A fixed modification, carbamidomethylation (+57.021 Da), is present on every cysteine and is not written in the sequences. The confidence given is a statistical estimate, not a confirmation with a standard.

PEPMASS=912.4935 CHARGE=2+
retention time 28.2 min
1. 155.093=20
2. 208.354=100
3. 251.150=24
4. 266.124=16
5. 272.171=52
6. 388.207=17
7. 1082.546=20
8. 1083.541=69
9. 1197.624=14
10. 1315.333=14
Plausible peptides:
1) LHHQLIPNEIEVEPR, 90%
PTMs: none | Share of listed intensity explained: 33% | Bond coverage: 4 of 14 | Order taken from the database: L1-H2, Q4-I6, P7-E13, P14-R15
Fragment annotation: {"272.17": "y2", "251.15": "b2", "1082.55": "y9", "388.21": "b3"}

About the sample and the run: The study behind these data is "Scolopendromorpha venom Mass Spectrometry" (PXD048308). Sample details: organism: Hemiscolopendra marginata; material: whole venom; extract: tryptic digest with spiked E. coli protein standards. The digesting enzyme was trypsin. Note that the instrument was Q Exactive HF.